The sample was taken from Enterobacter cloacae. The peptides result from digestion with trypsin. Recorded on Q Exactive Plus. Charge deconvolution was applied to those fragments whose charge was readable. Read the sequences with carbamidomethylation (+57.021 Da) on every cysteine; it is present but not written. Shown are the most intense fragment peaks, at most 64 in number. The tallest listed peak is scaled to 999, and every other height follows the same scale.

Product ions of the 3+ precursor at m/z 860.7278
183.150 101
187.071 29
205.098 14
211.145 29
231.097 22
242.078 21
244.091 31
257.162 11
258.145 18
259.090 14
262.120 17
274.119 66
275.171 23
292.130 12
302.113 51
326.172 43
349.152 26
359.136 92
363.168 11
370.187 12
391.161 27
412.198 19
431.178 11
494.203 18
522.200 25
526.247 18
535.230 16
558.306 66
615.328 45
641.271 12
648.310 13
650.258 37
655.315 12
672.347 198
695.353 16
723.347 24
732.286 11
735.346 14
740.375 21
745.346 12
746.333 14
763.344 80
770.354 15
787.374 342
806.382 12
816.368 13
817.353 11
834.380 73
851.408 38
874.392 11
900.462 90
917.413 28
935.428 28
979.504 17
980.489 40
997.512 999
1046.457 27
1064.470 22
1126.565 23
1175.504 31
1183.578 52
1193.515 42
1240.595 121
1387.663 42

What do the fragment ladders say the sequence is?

From precursor m/z 860.7278 and charge 3+, the neutral mass comes to 2579.162 Da.

y series, C-terminal end first, starting from the mass of water plus a proton (19.018):
y2 275.171: +256.153 = tentatively K + Q, order unknown
y4 558.306: +283.135 = tentatively P + W, order unknown
y5 615.328: +57.022 = G
y6 672.347: +57.019 = G
y7 787.374: +115.027 = D
y8 900.462: +113.088 = L/I
y9 997.512: +97.050 = P
y10 1126.565: +129.053 = E
y11 1183.578: +57.013 = G
y12 1240.595: +57.017 = G
y13 1387.663: +147.068 = F
From the final y ion to the whole peptide (MH+): 1192.51 = a gap of unknown composition

Start at 1.007 (a proton) and follow the b series from the N-terminus:
b2 302.113: +301.106 = tentatively D + W, order unknown
b3 359.136: +57.023 = G
b4 522.200: +163.064 = Y
b5 650.258: +128.058 = Q
b6 763.344: +113.086 = L/I
b7 834.380: +71.036 = A
b8 935.428: +101.048 = T
b9 1064.470: +129.042 = E
b10 1193.515: +129.045 = E

Combined: <301.106>GYQLATEEFGGEPLDGG<283.135><256.153>. These steps give only the mass of each gap. L = Leu or Ile.

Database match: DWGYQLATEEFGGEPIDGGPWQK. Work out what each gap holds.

Gap 301.106 -> DW (301.106)
Gap 283.135 -> PW (283.132)
Gap 256.153 -> QK (256.154)
The peptide's calculated mass is 2579.160 Da.

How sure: 0.99
Identified fragments: 183.15 is int. PI-CO, 187.07 is int. GE, 205.10 is int. FG, 211.15 is int. PI, 231.10 is int. TE, 244.09 is int. GGE, 257.16 is y2-H2O, 258.15 is y2-NH3, 262.12 is int. FGG, 274.12 is a2, 275.17 is y2, 292.13 is int. YQ, 302.11 is b2, 326.17 is int. PID, 349.15 is int. GYQ, 359.14 is b3, 391.16 is int. EFGG, 412.20 is int. PWQ, 431.18 is int. ATEE, 494.20 is a4, 522.20 is b4, 535.23 is int. WGYQ, 558.31 is y4, 615.33 is y5, 650.26 is b5, 655.32 is y6-NH3, 672.35 is y6, 735.35 is a6, 763.34 is b6, 770.35 is y7-NH3, 787.37 is y7, 806.38 is a7, 816.37 is b7-H2O, 817.35 is b7-NH3, 834.38 is b7, 900.46 is y8, 917.41 is b8-H2O, 935.43 is b8, 979.50 is y9-H2O, 980.49 is y9-NH3, 997.51 is y9, 1046.46 is b9-H2O, 1064.47 is b9, 1126.57 is y10, 1175.50 is b10-H2O, 1183.58 is y11, 1193.52 is b10, 1240.60 is y12, 1387.66 is y13